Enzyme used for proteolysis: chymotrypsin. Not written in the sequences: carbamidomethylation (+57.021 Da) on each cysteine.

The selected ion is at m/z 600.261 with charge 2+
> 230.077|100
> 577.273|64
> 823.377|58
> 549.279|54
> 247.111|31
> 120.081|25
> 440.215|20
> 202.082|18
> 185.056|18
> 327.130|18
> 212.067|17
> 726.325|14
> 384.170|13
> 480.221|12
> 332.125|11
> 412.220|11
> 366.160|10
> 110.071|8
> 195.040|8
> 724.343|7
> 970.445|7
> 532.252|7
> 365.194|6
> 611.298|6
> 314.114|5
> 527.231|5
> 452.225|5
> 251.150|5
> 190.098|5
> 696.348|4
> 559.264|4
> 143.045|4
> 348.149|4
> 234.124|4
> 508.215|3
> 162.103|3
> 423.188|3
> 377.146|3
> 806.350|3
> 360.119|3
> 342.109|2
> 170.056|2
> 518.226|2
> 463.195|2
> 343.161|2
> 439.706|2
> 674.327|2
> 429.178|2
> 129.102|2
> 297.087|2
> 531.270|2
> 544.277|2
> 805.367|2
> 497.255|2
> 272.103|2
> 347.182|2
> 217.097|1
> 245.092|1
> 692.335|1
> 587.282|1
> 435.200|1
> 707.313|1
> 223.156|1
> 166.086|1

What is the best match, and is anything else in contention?
DNFPDNLHPM
Match confidence: firm, 99%
Close rivals: n/a

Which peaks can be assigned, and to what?
247.111 → y_2
384.170 → y_3
497.255 → y_4
611.298 → y_5
726.325 → y_6
823.377 → y_7
970.445 → y_8
230.077 → b_2
377.146 → b_3
366.160 → y_3-H2O
805.367 → y_7-H2O
806.350 → y_7-NH3
212.067 → b_2-H2O
360.119 → b_3-NH3
202.082 → a_2
223.156 → internal LH-CO
251.150 → internal LH
327.130 → internal PDN
343.161 → internal DNL
365.194 → internal NLH
440.215 → internal PDNL
480.221 → internal DNLH
577.273 → internal PDNLH
674.327 → internal PDNLHP
110.071 → imm(H)
120.081 → imm(F)

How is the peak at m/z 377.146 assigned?
The identity of the m/z 377.146 peak is b_3: the first 3 residues (DNF), charge 1+.